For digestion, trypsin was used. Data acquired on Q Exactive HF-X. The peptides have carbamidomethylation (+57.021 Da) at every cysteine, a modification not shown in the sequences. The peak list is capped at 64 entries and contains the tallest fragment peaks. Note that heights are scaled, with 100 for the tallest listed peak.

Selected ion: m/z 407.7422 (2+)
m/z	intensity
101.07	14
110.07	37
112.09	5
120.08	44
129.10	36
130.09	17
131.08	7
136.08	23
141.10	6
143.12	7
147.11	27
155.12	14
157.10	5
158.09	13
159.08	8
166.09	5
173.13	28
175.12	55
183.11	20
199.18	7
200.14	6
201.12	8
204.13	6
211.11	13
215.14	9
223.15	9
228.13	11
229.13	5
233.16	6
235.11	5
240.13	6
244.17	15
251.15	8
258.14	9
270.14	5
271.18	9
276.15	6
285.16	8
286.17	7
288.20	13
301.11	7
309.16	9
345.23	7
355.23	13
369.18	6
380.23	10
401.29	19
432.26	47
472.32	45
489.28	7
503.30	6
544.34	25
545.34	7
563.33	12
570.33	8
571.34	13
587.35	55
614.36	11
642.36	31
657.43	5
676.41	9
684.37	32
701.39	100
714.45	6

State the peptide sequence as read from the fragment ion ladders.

The precursor at m/z 407.7422 with charge 2+ has a neutral mass of 813.470 Da.

For the y series, read from the C-terminus and start from water plus a proton (19.018):
y1 175.12: +156.10 = R
y2 288.20: +113.08 = L/I
y3 401.29: +113.09 = L/I
y4 472.32: +71.03 = A
y5 587.35: +115.03 = D
y6 701.39: +114.04 = N
What is left from the last y ion to MH+: 113.09 = L/I

Peptide matched to the spectrum: INDALLR, computed mass 813.471 Da. Telling L from I takes more than these masses.

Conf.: firm, 99%
Annotated peaks: 112.09 (immonium R-NH3); 158.09 (y1-NH3); 175.12 (y1); 200.14 (a2); 211.11 (b2-NH3); 228.13 (b2); 271.18 (y2-NH3); 288.20 (y2); 301.11 (internal-NDA); 401.29 (y3); 472.32 (y4); 587.35 (y5); 684.37 (y6-NH3); 701.39 (y6)